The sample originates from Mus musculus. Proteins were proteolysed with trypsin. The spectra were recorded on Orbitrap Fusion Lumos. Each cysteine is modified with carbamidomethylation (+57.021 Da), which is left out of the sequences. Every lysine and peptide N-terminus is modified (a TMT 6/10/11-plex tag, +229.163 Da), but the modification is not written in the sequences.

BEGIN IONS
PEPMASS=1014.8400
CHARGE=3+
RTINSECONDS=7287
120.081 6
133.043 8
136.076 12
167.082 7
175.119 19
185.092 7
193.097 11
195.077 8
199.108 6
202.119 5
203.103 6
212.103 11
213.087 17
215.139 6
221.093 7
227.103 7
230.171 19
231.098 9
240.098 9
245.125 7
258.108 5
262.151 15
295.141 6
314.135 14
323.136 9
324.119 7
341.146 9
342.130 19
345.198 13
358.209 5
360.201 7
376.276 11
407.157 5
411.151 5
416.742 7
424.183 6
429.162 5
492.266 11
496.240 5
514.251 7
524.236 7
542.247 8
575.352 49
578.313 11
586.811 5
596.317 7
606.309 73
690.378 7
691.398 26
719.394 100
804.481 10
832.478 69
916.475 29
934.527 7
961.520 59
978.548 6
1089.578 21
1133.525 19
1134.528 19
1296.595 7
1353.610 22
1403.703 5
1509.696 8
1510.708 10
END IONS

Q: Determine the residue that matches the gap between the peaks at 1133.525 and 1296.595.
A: Observed difference: 163.070. Matching residue: tyrosine (Y). Residue mass: 163.063.

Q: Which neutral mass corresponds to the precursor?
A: That works out to 3041.498 Da: (m/z − 1.00728) × 3.

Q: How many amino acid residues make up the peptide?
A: Residues: 25.

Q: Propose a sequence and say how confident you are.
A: DFNLLEQTETLGVGYGCPEDSLISR - 0.99

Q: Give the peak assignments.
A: y1 +R 175.119 | y2 +S 262.151 | y5 +SLI 575.352 | y6 +D 690.378 | y8 +PE 916.475 | y10 +GC 1133.525 | y11 +Y 1296.595 | y12 +G 1353.610 | y14 +GV 1509.696 | b1 +D 345.198 | b2 +F 492.266 | b3 +N 606.309 | b4 +L 719.394 | b5 +L 832.478 | b6 +E 961.520 | b7 +Q 1089.578 | y2-NH3 245.125 | y3-NH3 358.209 | b10-NH3 1403.703 | a3 578.313 | a4 691.398 | a5 804.481 | int GY-CO 193.097 | int PE-CO 199.108 | int TE-CO 203.103 | int TE-H2O 213.087 | int TL 215.139 | int GY 221.093 | int PE 227.103 | int TE 231.098 | int EQ-H2O 240.098 | int EQ 258.108 | int PED-H2O 324.119 | int PED 342.130 | int PEDS 429.162 | int PEDSL 542.247 | imm F 120.081 | imm C(cam) 133.043 | imm Y 136.076 | whole tag 230.171 | y10 M+1 1134.528 | y14 M+1 1510.708

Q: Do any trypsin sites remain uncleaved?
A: No missed sites.

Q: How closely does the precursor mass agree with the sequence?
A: The error is +4.2 ppm relative to the theoretical m/z of 1014.8358.

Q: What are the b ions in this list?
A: b1, b2, b3, b4, b5, b6 and b7.